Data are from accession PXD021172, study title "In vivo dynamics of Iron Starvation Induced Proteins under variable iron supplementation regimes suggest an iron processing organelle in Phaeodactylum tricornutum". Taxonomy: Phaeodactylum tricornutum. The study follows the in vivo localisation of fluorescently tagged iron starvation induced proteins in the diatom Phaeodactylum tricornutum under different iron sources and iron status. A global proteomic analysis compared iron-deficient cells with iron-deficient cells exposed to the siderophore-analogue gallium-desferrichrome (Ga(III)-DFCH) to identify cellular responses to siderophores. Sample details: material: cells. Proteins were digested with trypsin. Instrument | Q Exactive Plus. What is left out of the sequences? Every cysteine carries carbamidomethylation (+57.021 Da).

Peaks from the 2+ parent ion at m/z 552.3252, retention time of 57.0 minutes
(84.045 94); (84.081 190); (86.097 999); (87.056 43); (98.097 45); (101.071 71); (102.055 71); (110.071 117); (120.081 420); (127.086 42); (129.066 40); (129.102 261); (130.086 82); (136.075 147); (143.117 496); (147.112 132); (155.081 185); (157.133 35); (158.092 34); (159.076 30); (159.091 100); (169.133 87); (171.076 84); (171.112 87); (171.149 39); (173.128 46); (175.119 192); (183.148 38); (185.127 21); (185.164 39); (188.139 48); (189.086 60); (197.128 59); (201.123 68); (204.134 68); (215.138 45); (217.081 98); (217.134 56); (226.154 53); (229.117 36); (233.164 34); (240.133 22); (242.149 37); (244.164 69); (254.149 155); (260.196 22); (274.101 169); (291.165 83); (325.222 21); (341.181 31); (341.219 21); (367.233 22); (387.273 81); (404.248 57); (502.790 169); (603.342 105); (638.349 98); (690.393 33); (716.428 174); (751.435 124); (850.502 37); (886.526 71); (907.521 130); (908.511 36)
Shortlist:
#1 VPGVLAYLSGK, firm, 99%
Mods: none | Molecular formula: C52H86N12O14 | Monoisotopic mass: 1102.6386 Da | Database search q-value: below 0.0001 | Protein's organism: Phaeodactylum tricornutum | Order taken from the database: A6-Y7
Ions assigned: [(147.11, "y1+"), (204.13, "y2+"), (291.17, "y3+"), (404.25, "y4+"), (638.35, "y6+"), (751.44, "y7+"), (850.50, "y8+"), (907.52, "y9+"), (502.79, "y10++"), (197.13, "b2+"), (254.15, "b3+"), (129.10, "y1-H2O+"), (130.09, "y1-NH3+"), (169.13, "a2+"), (226.15, "a3+"), (341.22, "int(GVLA)"), (367.23, "int(PGVL)"), (84.08, "imm(K-NH3)"), (86.10, "imm(L/I)"), (136.08, "imm(Y)")]